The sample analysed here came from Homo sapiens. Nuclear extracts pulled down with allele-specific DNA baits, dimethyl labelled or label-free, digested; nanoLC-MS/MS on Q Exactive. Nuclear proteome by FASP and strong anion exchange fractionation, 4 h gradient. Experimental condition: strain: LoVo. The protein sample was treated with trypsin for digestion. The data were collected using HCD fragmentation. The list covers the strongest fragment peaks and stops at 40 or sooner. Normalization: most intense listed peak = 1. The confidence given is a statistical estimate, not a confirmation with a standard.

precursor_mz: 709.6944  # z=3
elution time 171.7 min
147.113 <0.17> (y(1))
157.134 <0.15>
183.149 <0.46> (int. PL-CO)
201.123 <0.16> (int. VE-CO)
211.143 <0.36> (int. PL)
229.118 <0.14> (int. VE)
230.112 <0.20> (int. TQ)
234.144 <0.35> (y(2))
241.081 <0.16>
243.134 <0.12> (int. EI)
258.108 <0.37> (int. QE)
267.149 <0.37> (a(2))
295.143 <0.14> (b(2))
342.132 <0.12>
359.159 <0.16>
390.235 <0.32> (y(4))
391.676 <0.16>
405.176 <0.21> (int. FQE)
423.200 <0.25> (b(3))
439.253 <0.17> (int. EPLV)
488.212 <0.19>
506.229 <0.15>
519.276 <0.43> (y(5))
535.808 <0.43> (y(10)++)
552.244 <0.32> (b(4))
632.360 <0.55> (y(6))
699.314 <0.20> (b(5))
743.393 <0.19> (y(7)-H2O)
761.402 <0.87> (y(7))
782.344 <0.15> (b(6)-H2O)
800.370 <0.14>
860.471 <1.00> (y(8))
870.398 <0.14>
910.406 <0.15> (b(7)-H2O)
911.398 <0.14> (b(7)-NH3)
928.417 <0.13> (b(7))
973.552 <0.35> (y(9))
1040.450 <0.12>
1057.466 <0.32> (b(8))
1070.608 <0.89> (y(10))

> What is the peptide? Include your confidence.
1. FFQEFTQEPLVEIEGVSK - 99%

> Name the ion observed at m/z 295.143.
For m/z 295.143, the assignment is b(2): the first 2 residues (FF), charge 1+.

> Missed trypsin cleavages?
No missed sites.

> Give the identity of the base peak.
m/z 860.471 corresponds to y(8), i.e. the last 8 residues (VEIEGVSK), charge 1+.